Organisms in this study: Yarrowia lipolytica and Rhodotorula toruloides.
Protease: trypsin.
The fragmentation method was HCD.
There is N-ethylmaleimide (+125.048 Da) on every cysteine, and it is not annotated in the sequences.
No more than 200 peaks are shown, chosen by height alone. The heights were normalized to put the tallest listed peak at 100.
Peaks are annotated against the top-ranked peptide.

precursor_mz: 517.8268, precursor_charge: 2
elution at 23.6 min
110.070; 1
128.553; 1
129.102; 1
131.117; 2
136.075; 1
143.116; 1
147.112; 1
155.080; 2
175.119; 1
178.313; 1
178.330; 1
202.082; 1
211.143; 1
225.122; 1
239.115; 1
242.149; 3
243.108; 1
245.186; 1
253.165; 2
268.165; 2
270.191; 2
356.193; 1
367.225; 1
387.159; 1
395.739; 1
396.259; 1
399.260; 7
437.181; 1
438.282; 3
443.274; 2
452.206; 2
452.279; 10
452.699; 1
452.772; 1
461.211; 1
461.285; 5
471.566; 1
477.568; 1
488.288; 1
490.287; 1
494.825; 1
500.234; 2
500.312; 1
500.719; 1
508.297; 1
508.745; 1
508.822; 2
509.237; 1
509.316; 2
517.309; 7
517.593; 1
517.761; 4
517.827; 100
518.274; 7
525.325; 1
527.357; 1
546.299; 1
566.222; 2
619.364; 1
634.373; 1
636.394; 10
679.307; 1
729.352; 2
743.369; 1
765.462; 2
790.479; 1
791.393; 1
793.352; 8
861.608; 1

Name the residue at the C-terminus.
L/I, leucine or isoleucine.

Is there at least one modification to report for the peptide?
No modification to report.

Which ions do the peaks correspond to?
110.070 (immonium H); 155.080 (int. PG); 239.115 (int. HT); 245.186 (y2); 253.165 (b2-NH3); 268.165 (int. PGL); 270.191 (b2); 367.225 (b6++); 395.739 (b7++); 396.259 (int. KPGL); 399.260 (y4); 443.274 (b8-H2O++); 452.279 (b8++); 452.772 (y8-NH3++); 461.285 (y8++); 490.287 (b4-H2O); 508.297 (b4); 508.822 (p-H2O++); 509.316 (p-NH3++); 517.827 (p++); 527.357 (y5); 619.364 (b5-NH3); 636.394 (b5); 765.462 (y7); 790.479 (b7)

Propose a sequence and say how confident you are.
LRHTKPGLL
Reliability: 0.99

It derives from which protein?
Peptidyl-prolyl cis-trans isomerase (Rt10032_c02g0744, A0A511K8Q7, Rhodotorula toruloides), residues 102 to 110; number of other genes with the same peptide: 2.

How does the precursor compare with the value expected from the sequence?
Error in ppm: -0.6 (calculated m/z 517.8271).